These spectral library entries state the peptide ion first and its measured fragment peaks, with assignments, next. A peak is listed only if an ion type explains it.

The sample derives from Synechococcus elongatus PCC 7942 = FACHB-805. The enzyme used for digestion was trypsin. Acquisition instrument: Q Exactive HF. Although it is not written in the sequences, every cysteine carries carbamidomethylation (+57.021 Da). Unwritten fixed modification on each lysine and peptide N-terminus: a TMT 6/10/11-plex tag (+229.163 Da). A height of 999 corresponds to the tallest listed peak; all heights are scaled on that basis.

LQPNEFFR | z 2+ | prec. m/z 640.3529
112.09	87	R-NH3 immonium
120.08	519	F immonium
158.09	152	y1-NH3
175.12	580	y1
230.17	999	intact tag
315.26	128	a1
341.15	77	internal PNE
343.25	214	b1
471.31	214	b2
809.39	86	y6
811.45	80	b5
Chance of being right: 99%

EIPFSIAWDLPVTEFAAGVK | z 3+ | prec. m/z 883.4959
120.08	119	F immonium
159.09	447	W immonium
169.13	315	internal PV-CO
197.13	241	internal PV
217.13	189	internal PF-CO
230.17	532	intact tag
231.10	116	internal TE
245.13	240	internal PF
258.12	116	internal AW
280.17	264	internal PVT-H2O
298.18	156	internal PVT
302.11	171	internal WD
359.21	315	b1
373.15	211	internal AWD
376.28	999	y1
444.30	111	a2
472.30	684	b2
475.34	235	y2
532.37	765	y3
603.40	471	y4
674.44	313	y5
716.42	218	b4
785.44	374	b5-H2O
803.45	484	b5
821.51	240	y6
898.52	101	b6-H2O
916.53	303	b6
987.57	495	b7
1051.60	129	y8
1247.72	215	y10
1288.68	396	b9
1401.76	209	b10
Chance of being right: 99%

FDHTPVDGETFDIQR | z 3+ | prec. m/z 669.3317
110.07	361	H immonium
120.08	193	F immonium
175.12	344	y1
230.17	999	intact tag
315.17	119	b3^2+
356.68	58	b4-H2O^2+
416.26	160	y3
492.27	414	b2
629.32	142	b3
779.41	74	y6
965.47	151	y8
1080.50	132	y9
Chance of being right: 99%